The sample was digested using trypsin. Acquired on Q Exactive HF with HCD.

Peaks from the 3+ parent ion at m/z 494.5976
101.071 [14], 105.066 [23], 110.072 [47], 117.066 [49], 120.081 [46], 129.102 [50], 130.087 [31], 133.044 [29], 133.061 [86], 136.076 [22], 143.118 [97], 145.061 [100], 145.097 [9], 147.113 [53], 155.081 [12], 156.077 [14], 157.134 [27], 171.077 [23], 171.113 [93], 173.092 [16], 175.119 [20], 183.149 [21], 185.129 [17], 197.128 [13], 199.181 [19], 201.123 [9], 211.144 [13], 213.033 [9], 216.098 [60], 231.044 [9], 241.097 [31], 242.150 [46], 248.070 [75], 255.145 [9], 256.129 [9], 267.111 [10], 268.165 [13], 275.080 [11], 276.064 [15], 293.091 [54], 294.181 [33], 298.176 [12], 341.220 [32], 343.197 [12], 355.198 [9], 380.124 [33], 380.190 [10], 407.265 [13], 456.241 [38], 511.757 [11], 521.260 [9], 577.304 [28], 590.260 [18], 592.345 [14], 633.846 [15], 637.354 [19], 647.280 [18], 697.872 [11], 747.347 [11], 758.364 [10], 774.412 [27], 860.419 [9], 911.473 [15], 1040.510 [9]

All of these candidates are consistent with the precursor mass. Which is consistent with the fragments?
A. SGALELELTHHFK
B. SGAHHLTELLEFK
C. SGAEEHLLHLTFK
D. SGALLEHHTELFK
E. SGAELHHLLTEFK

SGALLEHHTELFK, listed as D.

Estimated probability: 0.99
What each peak is: 147.113 is y1 +K, 294.181 is y2 +F, 407.265 is y3 +L, 637.354 is y5 +TE, 774.412 is y6 +H, 911.473 is y7 +H, 456.241 is y7^2+, 1040.510 is y8 +E, 577.304 is y9^2+ +L, 633.846 is y10^2+ +L, 697.872 is y12^2+ +GA, 145.061 is b2 +SG, 216.098 is b3 +A, 129.102 is y1-H2O, 130.087 is y1-NH3, 511.757 is y8-H2O^2+, 117.066 is a2, 242.150 is int(GAL), 380.190 is int(LEH), 110.072 is imm(H), 120.081 is imm(F)